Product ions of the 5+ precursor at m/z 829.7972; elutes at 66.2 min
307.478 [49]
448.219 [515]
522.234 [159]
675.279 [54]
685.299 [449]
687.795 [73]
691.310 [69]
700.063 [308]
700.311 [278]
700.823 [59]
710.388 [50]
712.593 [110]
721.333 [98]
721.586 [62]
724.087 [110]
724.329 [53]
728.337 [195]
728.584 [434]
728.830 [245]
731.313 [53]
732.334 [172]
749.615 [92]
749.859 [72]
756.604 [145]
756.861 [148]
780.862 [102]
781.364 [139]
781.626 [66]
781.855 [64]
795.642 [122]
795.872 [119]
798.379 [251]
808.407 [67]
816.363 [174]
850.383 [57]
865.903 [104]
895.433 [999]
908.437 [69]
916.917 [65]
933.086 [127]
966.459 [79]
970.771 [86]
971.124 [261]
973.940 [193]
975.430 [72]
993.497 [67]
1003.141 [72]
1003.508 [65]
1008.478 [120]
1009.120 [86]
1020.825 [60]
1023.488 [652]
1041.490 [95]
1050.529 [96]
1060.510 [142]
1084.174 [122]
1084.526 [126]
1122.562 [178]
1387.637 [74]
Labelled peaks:
* 522.23 = y4
* 685.30 = y5
* 798.38 = y6
* 895.43 = y7
* 448.22 = y7^2
* 966.46 = y8
* 1023.49 = y9
* 1122.56 = y10
* 993.50 = y18^2
* 1050.53 = y19^2
* 687.80 = b12^2
* 731.31 = b13^2
* 780.86 = b14^2
* 816.36 = b15^2
* 865.90 = b16^2
* 973.94 = b18^2
* 933.09 = b26^3
* 970.77 = b27^3
* 1008.48 = b28^3
* 1041.49 = b29^3
* 1060.51 = b30^3
* 1084.17 = b31^3
* 781.36 = y6-17
Sequence: LHGEQM(+15.99)ASYFGHSVAVTDVNGDGRHDLLVGAPLYMESR 90%
PTMs: oxidation on M6 | Chemical formula: C179H274N52O58S2 | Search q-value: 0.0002 | Organism: Mus musculus

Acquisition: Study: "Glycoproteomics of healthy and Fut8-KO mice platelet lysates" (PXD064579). The sample under study is from Mus musculus. The study checks by N-glycoproteomics whether knocking out Fut8, the enzyme that adds core fucose, removes core fucosylation from mouse platelet proteins. Platelet lysates from healthy wild-type mice (n = 3) and Fut8 knockout mice (n = 3) were compared. The sample: material: platelet lysate; extract: HILIC glycopeptide enrichment of tryptic peptides. The protease used was trypsin. Data were collected with HCD fragmentation on Orbitrap Exploris 480.